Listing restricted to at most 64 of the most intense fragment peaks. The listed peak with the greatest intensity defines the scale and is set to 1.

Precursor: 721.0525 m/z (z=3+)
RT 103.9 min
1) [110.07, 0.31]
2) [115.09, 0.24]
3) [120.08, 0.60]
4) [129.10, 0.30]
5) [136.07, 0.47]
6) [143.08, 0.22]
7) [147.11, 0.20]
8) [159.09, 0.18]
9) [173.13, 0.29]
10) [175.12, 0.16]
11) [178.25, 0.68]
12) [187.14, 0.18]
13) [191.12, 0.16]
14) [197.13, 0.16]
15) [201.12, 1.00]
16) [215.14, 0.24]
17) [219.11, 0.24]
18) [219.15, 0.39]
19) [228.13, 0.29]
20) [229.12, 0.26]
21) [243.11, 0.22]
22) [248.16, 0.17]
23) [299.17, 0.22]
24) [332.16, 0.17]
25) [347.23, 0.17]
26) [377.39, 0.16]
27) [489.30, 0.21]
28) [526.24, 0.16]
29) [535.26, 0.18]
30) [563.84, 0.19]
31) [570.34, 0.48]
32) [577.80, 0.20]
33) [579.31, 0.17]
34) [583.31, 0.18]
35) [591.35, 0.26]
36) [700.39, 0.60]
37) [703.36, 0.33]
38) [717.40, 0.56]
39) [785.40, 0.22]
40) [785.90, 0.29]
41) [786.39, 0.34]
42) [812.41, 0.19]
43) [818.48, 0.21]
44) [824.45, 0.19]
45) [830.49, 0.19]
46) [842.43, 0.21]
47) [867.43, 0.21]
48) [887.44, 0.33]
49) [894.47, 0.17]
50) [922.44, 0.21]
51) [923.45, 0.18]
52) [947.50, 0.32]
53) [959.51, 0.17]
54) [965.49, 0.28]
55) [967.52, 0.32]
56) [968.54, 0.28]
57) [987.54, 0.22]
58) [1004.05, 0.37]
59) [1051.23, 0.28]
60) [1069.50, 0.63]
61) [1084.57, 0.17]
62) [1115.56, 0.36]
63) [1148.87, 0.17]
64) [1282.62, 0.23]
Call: DISNTKVELDVENLMIVTK 90%
Mods: none | Calculated mass: 2160.1348 Da | Precursor error: +0.4 ppm | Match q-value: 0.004 | Order not shown by the fragments: D1-I2, S3-E8, L9-D10, V11-E12, N13-L14, M15-I16
Assignments:
129.10	y1-H2O
147.11	y1
201.12	a2
229.12	b2
248.16	y2
347.23	y3
591.35	y5
785.90	b14++
818.48	y7
842.43	b15-H2O++
887.44	b8
1115.56	b10

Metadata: The sample: organism: Saccharomyces cerevisiae. For digestion, trypsin was used. Fragment ions were generated by HCD.